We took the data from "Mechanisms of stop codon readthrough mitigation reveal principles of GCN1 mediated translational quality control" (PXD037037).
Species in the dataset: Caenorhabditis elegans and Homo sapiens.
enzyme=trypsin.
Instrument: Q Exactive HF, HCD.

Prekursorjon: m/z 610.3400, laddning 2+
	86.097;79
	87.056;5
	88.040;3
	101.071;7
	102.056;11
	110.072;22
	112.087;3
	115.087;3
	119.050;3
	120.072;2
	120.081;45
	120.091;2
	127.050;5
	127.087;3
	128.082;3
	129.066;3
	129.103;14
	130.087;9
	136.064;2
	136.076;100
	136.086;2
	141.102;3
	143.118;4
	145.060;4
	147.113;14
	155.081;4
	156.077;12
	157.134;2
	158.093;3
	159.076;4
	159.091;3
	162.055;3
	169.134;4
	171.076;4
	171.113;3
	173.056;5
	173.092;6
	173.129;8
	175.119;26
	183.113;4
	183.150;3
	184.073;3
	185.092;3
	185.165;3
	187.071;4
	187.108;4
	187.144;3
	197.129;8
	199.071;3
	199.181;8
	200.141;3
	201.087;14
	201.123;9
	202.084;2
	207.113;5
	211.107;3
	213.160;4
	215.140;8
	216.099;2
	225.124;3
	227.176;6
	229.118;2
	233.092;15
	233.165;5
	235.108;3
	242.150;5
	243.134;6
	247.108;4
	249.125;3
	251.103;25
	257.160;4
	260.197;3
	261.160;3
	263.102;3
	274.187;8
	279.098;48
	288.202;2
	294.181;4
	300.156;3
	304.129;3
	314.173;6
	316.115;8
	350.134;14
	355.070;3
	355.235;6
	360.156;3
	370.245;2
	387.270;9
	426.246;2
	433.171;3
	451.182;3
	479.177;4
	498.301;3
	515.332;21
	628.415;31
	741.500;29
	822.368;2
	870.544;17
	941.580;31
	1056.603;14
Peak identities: 175.119 -> y1, 274.187 -> y2, 387.270 -> y3, 515.332 -> y4, 628.415 -> y5, 741.500 -> y6, 870.544 -> y7, 941.580 -> y8, 1056.603 -> y9, 279.098 -> b2, 350.134 -> b3, 479.177 -> b4, 158.093 -> y1-NH3, 257.160 -> y2-NH3, 370.245 -> y3-NH3, 498.301 -> y4-NH3, 251.103 -> a2, 451.182 -> a4, 159.076 -> internal DA-CO, 173.092 -> internal AE-CO, 185.165 -> internal LV-CO, 187.071 -> internal DA, 199.181 -> internal LL-CO, 201.087 -> internal AE, 213.160 -> internal LV, 215.140 -> internal EL-CO, 225.124 -> internal EL-H2O, 227.176 -> internal LL, 242.150 -> internal LQ, 243.134 -> internal EL, 314.173 -> internal AEL, 316.115 -> internal DAE, 355.235 -> internal LLQ, 86.097 -> Imm-L/I, 88.040 -> Imm-D, 101.071 -> Imm-Q, 102.056 -> Imm-E, 112.087 -> Imm-R-NH3, 136.076 -> Imm-Y
Candidate: YDAELLQLVR (99%)
Formula: C55H90N14O17; Precursor error: +3.8 ppm; From protein: ACid Phosphatase family (acp-5, Q19390); Measured neutral mass: 1218.665 Da; Residues the ladder does not order: none